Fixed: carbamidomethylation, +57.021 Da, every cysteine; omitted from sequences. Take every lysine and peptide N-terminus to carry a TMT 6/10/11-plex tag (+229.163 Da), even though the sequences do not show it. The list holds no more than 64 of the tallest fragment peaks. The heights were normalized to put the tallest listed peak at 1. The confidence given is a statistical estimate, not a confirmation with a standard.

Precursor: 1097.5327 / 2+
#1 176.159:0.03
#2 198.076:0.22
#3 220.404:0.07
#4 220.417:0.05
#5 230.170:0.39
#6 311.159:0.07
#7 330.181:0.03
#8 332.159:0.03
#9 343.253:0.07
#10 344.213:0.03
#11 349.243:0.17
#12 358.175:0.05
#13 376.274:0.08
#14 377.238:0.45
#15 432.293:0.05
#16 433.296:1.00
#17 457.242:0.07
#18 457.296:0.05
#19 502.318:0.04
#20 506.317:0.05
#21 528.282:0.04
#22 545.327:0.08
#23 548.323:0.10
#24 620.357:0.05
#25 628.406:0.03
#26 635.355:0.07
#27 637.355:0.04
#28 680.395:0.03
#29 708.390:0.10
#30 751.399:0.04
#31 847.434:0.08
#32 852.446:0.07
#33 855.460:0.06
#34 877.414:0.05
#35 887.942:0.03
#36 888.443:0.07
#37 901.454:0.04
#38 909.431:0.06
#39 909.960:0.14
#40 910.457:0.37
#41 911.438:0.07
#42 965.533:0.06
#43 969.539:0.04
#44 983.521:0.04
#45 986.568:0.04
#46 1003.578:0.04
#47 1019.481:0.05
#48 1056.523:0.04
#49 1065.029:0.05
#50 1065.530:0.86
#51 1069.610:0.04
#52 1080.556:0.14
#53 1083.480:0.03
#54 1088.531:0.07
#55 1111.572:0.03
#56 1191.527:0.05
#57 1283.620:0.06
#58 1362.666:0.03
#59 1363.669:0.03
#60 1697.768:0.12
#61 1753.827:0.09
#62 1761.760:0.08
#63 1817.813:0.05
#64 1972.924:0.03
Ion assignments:
- y1, 376.274
- y2, 433.296
- y3, 548.323
- y4, 635.355
- y6, 911.438
- y8, 1083.480
- y14, 1817.813
- b1, 377.238
- b3, 545.327
- b4, 708.390
- b5, 855.460
- b6, 983.521
- b7, 1111.572
- b9, 1283.620
- b13, 1761.760
- y6-CH4SO, 847.434
- y8-CH4SO, 1019.481
- y14-CH4SO, 1753.827
- b13-CH4SO, 1697.768
- a1, 349.243
- a4, 680.395
- precursor-CH4SO²⁺, 1065.530
- precursor-H2O²⁺, 1088.531
- int. PAY, 332.159
- whole tag, 230.170
Best match: FPAYFQQGDM[Oxidation]ESN[Deamidated]GK
Estimated confidence: almost certain, 99%
Not ruled out: none
Chemical formula: C92[13C]8H146N20[15N]2O31S | Error: +2.5 ppm | Protein: Glucose-6-phosphate isomerase (pgi, A0ABX6NKC6) | Position in protein: 346-360

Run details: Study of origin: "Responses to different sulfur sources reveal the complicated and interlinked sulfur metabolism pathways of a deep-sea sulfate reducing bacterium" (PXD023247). organism=Oceanidesulfovibrio marinus. Recorded for this sample: run type: fraction series; strain: CS1; material: cells. The protein sample was treated with trypsin for digestion. Peptides were fragmented with HCD and the spectra were recorded on Q Exactive Plus.